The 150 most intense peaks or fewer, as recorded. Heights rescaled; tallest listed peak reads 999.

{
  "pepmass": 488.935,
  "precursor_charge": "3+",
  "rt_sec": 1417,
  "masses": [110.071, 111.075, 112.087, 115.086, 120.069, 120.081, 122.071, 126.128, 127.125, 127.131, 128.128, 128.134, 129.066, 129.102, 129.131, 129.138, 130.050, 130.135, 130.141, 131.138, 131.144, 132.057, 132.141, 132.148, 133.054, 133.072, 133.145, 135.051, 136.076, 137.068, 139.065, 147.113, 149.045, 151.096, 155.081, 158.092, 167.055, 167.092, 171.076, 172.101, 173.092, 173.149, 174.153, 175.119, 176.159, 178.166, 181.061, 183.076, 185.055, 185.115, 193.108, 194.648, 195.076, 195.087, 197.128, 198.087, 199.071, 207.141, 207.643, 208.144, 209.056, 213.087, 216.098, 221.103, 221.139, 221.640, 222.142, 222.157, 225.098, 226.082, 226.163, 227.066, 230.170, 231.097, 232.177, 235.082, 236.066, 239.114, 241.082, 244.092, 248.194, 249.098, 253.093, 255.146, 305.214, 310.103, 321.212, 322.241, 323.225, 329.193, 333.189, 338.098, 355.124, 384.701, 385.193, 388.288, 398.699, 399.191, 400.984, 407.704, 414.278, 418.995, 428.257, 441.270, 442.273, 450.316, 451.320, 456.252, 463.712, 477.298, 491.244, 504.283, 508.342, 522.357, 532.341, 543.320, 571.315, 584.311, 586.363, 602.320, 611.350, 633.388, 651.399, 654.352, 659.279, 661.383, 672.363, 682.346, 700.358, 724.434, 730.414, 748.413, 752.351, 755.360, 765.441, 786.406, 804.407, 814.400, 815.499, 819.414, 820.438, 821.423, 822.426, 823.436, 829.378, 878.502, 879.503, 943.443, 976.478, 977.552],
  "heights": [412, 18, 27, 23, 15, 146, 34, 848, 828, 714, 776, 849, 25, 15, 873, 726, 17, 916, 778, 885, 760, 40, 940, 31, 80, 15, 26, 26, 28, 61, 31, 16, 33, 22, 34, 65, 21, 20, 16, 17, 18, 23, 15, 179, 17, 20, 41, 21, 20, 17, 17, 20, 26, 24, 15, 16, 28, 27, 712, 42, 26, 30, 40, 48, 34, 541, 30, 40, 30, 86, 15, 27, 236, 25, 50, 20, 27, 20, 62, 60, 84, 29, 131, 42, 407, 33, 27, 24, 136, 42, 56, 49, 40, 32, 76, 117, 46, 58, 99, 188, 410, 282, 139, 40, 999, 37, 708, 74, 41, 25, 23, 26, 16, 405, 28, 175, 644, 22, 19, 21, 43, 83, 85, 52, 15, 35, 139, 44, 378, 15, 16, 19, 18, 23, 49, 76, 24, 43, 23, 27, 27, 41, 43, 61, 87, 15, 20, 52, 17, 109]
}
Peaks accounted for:
- y(1) +K(+304.21), 451.320
- y(1)(2+), 226.163
- y(2) +A, 522.357
- y(3) +E, 651.399
- y(4) +N, 765.441
- b(1) +(+304.21)-H, 442.273
- b(1)(2+), 221.640
- b(2) +E, 571.315
- b(3) +E, 700.358
- b(4) +N, 814.400
- b(4)(2+), 407.704
- b(5) +E, 943.443
- y(3)-18, 633.388
- y(4)-17, 748.413
- b(3)-18, 682.346
- b(4)-18(2+), 398.699
- b(4)-17(2+), 399.191
- b(5)-17(2+), 463.712
- a(1), 414.278
- a(2), 543.320
- a(3), 672.363
- a(4), 786.406
- int(EN-28), 216.098
- int(EN-18), 226.082
- int(EN), 244.092
- imm(H), 110.071
- cleaved tag, 305.214
- reporter ion, 126.128
- reporter ion, 127.125
- reporter ion, 127.131
- reporter ion, 128.128
- reporter ion, 128.134
- reporter ion, 129.131
- reporter ion, 129.138
- reporter ion, 130.135
- reporter ion, 130.141
- reporter ion, 131.138
- reporter ion, 131.144
- reporter ion, 132.141
- reporter ion, 132.148
- reporter ion, 133.145
- imm(H) iso1, 111.075
- b(1)(2+) iso1, 222.142
ID: (+304.21)-HEENEAK(+304.21) [0.99]
Modifications: a TMTpro tag on the N-terminus and a TMTpro tag on K7; Elemental formula: C50[13C]14H103N13[15N]4O21; Calculated monoisotopic mass: 1463.7866 Da; Explained intensity: 75%; Bond coverage: 6 of 6; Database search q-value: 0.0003; Protein match: Early endosome antigen 1 (Eea1, Q8BL66); Taxon: Mus musculus; Observed mass: 1463.783 Da; Stretches of unproven order: none

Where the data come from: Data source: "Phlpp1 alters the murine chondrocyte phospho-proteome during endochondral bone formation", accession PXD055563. Origin (species): Mus musculus. Experimental condition: material: chondrocytes; extract: total protein (unenriched); fraction: 02. Digestion of the proteins employed trypsin. Data acquired on Orbitrap Fusion Lumos.